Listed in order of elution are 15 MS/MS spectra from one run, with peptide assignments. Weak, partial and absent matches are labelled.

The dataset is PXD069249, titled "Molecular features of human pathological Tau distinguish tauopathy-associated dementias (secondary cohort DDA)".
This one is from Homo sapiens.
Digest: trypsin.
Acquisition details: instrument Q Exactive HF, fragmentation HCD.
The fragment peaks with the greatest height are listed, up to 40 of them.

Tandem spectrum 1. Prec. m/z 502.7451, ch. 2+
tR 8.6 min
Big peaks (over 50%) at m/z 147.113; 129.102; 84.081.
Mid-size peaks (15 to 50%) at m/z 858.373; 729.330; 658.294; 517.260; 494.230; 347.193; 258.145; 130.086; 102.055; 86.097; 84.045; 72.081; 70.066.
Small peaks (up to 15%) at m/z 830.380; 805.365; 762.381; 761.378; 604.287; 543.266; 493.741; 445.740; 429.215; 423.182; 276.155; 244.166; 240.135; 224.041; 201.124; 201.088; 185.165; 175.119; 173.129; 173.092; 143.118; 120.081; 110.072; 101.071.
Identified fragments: y1+ +K = 147.113; y2+ +E = 276.155; y3+ +A = 347.193; b4+ = 543.266; b5+ +D = 658.294; b6+ +A = 729.330; b7+ +E = 858.373; y1-H2O+ = 129.102; y1-NH3+ = 130.086; y2-H2O+ = 258.145; a7+ = 830.380; parent-H2O++ = 493.741; parent-NH3++ = 494.230; Imm-E-H2O = 84.045; Imm-K-NH3 = 84.081; Imm-E = 102.055
Suggested sequence: RAWEDAEK - 99%
Precursor mass error: +3.3 ppm; Order not shown by the fragments: R1-E4

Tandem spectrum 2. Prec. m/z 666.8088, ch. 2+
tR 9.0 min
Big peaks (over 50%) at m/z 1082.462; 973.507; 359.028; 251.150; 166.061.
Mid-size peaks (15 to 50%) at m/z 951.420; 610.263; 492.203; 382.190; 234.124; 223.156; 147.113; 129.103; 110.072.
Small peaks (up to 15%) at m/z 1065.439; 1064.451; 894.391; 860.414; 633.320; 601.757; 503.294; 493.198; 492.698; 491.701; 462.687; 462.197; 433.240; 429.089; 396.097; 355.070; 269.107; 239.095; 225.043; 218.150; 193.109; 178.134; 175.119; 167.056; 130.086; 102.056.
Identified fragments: y1+ +K = 147.113; y2+ +A = 218.150; y4+ +NT = 433.240; y6+ +AE = 633.320; y8+ +SC(pam) = 894.391; y9+ +G = 951.420; y10+ +M = 1082.462; y11++ +H = 610.263; b2+ +IH = 251.150; b3+ +M = 382.190; y1-H2O+ = 129.103; y1-NH3+ = 130.086; y10-H2O+ = 1064.451; y10-NH3+ = 1065.439; a2+ = 223.156; HM internal = 269.107; Imm-E = 102.056; Imm-H = 110.072
Suggested sequence: IHMGSC(pam)AENTAK - 99%
Precursor mass error: +5.1 ppm; Order not shown by the fragments: S5-C6, A7-E8, N9-T10

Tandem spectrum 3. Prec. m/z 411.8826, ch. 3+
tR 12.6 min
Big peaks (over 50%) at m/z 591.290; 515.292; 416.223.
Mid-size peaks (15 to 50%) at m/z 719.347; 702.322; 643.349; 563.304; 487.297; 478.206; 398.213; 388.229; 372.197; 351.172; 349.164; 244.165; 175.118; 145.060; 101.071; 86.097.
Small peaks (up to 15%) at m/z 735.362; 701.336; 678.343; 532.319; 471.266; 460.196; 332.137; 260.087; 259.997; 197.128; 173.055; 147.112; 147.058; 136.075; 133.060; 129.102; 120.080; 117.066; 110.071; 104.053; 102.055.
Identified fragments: y1+ +R = 175.118; y2+ +C(pam) = 349.164; y3+ +E = 478.206; y4+ +L = 591.290; y5+ +Q = 719.347; b4+ = 416.223; b5+ +V = 515.292; b6+ +Q = 643.349; y2-NH3+ = 332.137; y3-H2O+ = 460.196; y5-H2O+ = 701.336; y5-NH3+ = 702.322; y5-H2O++ = 351.172; b4-H2O+ = 398.213; a4+ = 388.229; a5+ = 487.297; Imm-L/I = 86.097; Imm-Q = 101.071; Imm-E = 102.055
Suggested sequence: RGTTVQLEC(pam)R - 99%
Precursor mass error: -2.9 ppm; Order not shown by the fragments: R1-T4

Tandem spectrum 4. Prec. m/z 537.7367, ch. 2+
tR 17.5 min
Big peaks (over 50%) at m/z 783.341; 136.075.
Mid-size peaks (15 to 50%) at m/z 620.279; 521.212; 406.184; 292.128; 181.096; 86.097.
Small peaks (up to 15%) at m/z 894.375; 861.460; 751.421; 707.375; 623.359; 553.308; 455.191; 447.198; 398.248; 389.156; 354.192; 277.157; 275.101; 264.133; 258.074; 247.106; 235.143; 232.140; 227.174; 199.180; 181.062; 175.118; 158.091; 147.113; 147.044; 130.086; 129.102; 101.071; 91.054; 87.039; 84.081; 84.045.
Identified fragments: y1+ +R = 175.118; y2+ +G = 232.140; y3+ +C(pam) = 406.184; y4+ +D = 521.212; y5+ +V = 620.279; y6+ +Y = 783.341; b2+ +YQ = 292.128; b3+ +Y = 455.191; y1-NH3+ = 158.091; y3-NH3+ = 389.156; y7-NH3+ = 894.375; y7-H2O++ = 447.198; b2-NH3+ = 275.101; a2+ = 264.133; Imm-Q-NH3 = 84.045; Imm-Q = 101.071; Imm-Y = 136.075
Suggested sequence: YQYVDC(pam)GR - 99%
Precursor mass error: -1.1 ppm; Order not shown by the fragments: Y1-Q2

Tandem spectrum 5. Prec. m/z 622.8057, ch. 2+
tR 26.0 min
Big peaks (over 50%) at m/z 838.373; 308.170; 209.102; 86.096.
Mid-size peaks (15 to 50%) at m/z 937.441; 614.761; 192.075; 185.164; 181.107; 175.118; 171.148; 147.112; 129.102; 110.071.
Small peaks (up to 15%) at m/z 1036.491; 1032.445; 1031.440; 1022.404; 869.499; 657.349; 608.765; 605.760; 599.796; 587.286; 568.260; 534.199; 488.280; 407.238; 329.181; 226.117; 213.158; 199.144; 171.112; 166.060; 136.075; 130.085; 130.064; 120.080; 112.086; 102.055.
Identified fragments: y1+ +K = 147.112; y7+ = 838.373; y8+ +V = 937.441; y10++ +HV = 587.286; b2+ +AH = 209.102; b3+ +V = 308.170; b4+ +V = 407.238; y1-H2O+ = 129.102; y1-NH3+ = 130.085; a2+ = 181.107; VV-CO internal = 171.148; VV internal = 199.144; PC(pam)FD internal = 534.199; Imm-H = 110.071; Imm-F = 120.080
Suggested sequence: AHVVPC(pam)FDASK - 99%
Precursor mass error: -4.1 ppm; Order not shown by the fragments: P5-S10

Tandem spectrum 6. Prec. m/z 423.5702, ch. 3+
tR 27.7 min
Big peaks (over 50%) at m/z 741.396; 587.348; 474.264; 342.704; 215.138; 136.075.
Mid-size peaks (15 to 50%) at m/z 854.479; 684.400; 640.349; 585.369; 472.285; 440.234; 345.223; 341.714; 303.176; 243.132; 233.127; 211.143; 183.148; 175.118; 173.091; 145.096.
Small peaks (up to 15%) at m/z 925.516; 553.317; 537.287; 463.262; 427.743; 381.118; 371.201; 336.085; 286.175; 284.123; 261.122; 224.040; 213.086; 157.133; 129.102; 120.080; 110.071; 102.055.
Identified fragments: y1+ +R = 175.118; y2+ +Q = 303.176; y3+ +H = 440.234; y4+ +L = 553.317; y5+ +S = 640.349; y6+ +T = 741.396; y6++ = 371.201; y7+ +L = 854.479; y7++ = 427.743; y8+ +A = 925.516; y8++ = 463.262; b2+ +IE = 243.132; a2+ = 215.138; TAL internal = 286.175; Imm-E = 102.055; Imm-H = 110.071
Suggested sequence: IETALTSLHQR - 99%
Precursor mass error: +0.3 ppm; Order not shown by the fragments: I1-E2

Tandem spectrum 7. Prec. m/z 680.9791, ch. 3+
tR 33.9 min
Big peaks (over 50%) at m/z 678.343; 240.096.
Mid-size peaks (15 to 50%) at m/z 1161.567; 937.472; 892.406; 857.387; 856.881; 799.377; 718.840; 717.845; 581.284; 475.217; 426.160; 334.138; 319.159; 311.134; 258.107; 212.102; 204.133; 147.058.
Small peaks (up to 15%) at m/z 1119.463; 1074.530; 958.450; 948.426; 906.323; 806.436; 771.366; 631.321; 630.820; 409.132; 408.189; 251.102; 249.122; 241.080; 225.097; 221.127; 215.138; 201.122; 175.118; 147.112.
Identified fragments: y1+ +K = 147.112; y2+ +G = 204.133; y3+ +D = 319.159; y5+ +YV = 581.284; y6+ +P = 678.343; y7+ +K = 806.436; y8+ +M = 937.472; y9+ +H = 1074.530; y10+ +S = 1161.567; y11++ +V = 630.820; y12++ +C(pam) = 717.845; y13++ +Y = 799.377; y14++ +D = 856.881; y15++ +A = 892.406; b2+ +EQ = 258.107; b2-H2O+ = 240.096; b2-NH3+ = 241.080; b3-H2O+ = 311.134; b4-H2O+ = 426.160; SH internal = 225.097; PYVD internal = 475.217; y11++ 13C = 631.321; y14++ 13C = 857.387
Suggested sequence: EQADYC(pam)VSHMKPYVDGK - 99%
Precursor mass error: +3.6 ppm; Order not shown by the fragments: E1-Q2, Y13-V14

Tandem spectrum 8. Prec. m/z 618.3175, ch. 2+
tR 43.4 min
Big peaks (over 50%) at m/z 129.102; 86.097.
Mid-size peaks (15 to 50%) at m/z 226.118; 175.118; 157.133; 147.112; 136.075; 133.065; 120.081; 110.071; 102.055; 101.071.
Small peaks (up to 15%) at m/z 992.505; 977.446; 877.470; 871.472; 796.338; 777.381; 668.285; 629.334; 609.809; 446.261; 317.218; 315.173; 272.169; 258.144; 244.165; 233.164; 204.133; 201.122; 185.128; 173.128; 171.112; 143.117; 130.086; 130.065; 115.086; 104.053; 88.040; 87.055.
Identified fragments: y1+ +K = 147.112; y2+ +G = 204.133; y3+ +L = 317.218; y4+ +E = 446.261; y8+ = 877.470; y9+ +D = 992.505; y1-H2O+ = 129.102; y1-NH3+ = 130.086; b2-H2O+ = 226.118; a1+ = 88.040; parent-NH3++ = 609.809; LG-CO internal = 143.117; LG internal = 171.112; Imm-L/I = 86.097; Imm-N = 87.055; Imm-E = 102.055; Imm-F = 120.081
Suggested sequence: DKDGNFLELGK - 99%
Precursor mass error: +0.9 ppm; Order not shown by the fragments: D1-K2, G4-L7

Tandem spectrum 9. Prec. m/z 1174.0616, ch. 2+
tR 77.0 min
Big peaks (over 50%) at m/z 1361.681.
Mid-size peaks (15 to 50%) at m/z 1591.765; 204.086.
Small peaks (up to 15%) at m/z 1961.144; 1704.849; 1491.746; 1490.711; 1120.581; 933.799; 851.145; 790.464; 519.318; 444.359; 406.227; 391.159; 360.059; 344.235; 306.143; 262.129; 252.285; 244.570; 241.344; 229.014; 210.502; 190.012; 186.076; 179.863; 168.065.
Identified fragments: y4+ = 406.227; y5+ +L = 519.318; y8+ +ASL = 790.464; y12+ = 1120.581; y15+ +PGS = 1361.681; y16+ +E = 1490.711; y17+ +T = 1591.765; y18+ +L = 1704.849; b3+ +FAS = 306.143
Suggested sequence: FASYC(pam)LTEPGSGSDAASLLTSAK - 90%
Precursor mass error: +1.6 ppm; Order not shown by the fragments: F1-S3, Y4-C5, P9-S11, G12-A15, A16-L18, T20-K23

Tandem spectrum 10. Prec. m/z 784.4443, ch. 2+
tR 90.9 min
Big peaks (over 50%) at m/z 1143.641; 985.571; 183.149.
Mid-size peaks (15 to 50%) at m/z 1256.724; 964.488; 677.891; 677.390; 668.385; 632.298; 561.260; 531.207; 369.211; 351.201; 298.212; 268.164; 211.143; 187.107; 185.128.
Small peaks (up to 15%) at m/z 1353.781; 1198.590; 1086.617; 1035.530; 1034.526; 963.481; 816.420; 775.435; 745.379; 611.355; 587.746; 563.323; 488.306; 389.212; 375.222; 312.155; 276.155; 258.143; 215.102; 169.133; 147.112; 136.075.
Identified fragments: y1+ +K = 147.112; y2+ +E = 276.155; y3+ +V = 375.222; y4+ +I = 488.306; y6+ +C(pam)I = 775.435; y8+ +PL = 985.571; y9+ +T = 1086.617; y10+ +G = 1143.641; y11+ +L = 1256.724; y12+ +P = 1353.781; y12++ = 677.390; b2+ +DV = 215.102; b3+ +P = 312.155; y2-H2O+ = 258.143; y10-H2O++ = 563.323; y12-H2O++ = 668.385; a2+ = 187.107; PL-CO internal = 183.149; PL internal = 211.143; PLG internal = 268.164; PLGT internal = 369.211; PLC(pam)II internal = 611.355; y12++ 13C = 677.891
Suggested sequence: DVPLGTPLC(pam)IIVEK - 99%
Precursor mass error: +3.1 ppm; Order not shown by the fragments: D1-V2, P7-L8, C9-I10

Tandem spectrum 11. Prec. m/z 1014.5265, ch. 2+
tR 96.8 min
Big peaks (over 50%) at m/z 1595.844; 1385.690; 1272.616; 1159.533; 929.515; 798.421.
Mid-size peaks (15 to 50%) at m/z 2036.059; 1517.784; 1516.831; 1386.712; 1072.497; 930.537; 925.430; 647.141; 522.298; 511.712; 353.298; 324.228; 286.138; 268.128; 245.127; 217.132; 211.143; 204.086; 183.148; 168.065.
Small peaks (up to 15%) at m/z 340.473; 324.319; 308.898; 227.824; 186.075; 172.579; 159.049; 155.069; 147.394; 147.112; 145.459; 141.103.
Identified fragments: y1+ +K = 147.112; y8+ = 925.430; y9+ +F = 1072.497; y10+ +S = 1159.533; y11+ +L = 1272.616; y12+ +L = 1385.690; y14+ +PI = 1595.844; y14++ = 798.421; b3+ +TSP = 286.138; b3-H2O+ = 268.128; PI-CO internal = 183.148; PI internal = 211.143; PF-CO internal = 217.132; PF internal = 245.127; PIL internal = 324.228
Suggested sequence: TSPFPILLSFENHVDSPK - 90%
Precursor mass error: +1.0 ppm; Order not shown by the fragments: T1-P3, P5-I6, E11-P17

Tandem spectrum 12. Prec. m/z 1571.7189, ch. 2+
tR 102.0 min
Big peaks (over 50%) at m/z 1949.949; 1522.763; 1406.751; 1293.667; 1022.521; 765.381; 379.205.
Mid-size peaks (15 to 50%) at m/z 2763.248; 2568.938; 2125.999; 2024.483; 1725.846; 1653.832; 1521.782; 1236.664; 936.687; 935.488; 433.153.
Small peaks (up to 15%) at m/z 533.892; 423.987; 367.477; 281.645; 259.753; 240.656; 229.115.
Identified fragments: y3+ +GFR = 379.205; y7+ = 765.381; y9+ +GI = 935.488; y10+ +S = 1022.521; y13+ +GTL = 1293.667; y14+ +L = 1406.751; y15+ +D = 1521.782; y19+ = 1949.949; b2+ +EV = 229.115; TSED internal = 433.153
Suggested sequence: EVVTSEDGSDC(pam)PEAMDLGTLSGIGTLDGFR - 90%
Precursor mass error: +3.6 ppm; Order not shown by the fragments: E1-V2, V3-C11, P12-M15, G18-L20, G22-I23, G24-D27, G28-R30

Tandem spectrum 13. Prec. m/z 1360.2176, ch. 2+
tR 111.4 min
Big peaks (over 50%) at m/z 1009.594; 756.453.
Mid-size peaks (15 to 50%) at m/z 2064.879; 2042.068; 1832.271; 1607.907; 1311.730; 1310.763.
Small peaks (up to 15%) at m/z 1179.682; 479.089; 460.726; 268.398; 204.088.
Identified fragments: y8+ = 756.453; y11+ +GPV = 1009.594; y14+ +MGI = 1310.763; y17+ +PSI = 1607.907
Suggested sequence: IVGYFVSGC(pam)DPSIMGIGPVPAISGALK - 60%

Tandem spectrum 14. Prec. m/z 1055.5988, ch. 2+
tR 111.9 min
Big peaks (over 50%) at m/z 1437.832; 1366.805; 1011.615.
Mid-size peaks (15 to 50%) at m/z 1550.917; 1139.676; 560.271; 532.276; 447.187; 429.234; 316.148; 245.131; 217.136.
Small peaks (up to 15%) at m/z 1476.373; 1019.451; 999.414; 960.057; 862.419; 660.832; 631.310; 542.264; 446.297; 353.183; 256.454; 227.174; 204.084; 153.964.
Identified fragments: y4+ = 446.297; y9+ = 1011.615; y10+ +Q = 1139.676; y13+ +GGI = 1366.805; y14+ +A = 1437.832; y15+ +I = 1550.917; b2+ +MI = 245.131; b4+ +SD = 447.187; b5+ +L = 560.271; b5-H2O+ = 542.264; a2+ = 217.136; a5+ = 532.276; LI internal = 227.174; ISD internal = 316.148; ISDL internal = 429.234
Suggested sequence: MISDLIAGGIQPLQNLSVLK - 90%
Precursor mass error: -1.8 ppm; Order not shown by the fragments: M1-I2, S3-D4, G8-I10, P12-L16, S17-K20

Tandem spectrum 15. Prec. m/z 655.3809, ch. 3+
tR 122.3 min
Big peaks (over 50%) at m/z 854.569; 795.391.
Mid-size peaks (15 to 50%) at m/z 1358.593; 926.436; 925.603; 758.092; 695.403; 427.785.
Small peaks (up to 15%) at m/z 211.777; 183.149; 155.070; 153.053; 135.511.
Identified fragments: y8+ = 854.569; y8++ = 427.785; y9+ +A = 925.603; b7+ = 795.391; b8+ +M = 926.436
Suggested sequence: INQDPQVMLAPLISIALK - 60%